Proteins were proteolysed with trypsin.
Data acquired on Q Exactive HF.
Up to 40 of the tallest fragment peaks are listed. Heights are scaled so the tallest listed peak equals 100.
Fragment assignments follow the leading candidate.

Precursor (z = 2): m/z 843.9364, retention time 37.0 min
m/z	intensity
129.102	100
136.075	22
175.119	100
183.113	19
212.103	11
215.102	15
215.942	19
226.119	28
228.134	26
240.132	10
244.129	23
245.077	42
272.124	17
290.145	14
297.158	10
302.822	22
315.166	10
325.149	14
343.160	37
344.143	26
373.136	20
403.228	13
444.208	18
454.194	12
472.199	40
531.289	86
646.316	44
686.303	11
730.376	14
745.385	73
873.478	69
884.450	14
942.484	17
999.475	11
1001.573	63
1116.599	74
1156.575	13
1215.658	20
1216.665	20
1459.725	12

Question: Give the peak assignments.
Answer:
y1 175.12
y2 290.15
y3 403.23
y4 531.29
y5 646.32
y6 745.39
y7 873.48
y8 1001.57
y9 1116.60
y10 1215.66
y12 1459.73
y12^2 730.38
b3 228.13
b4 343.16
b5 472.20
b7 686.30
b9 942.48
b11 1156.58
b4-H2O 325.15
b5-H2O 454.19
a4 315.17
a5 444.21
int(VD) 215.10
int(DK) 244.13
int(DE) 245.08
int(GVD) 272.12
int(VDE) 344.14
y10 isotope 1216.67

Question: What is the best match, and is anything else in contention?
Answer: AGVDEVDKKVDQLDR (prob. 99%)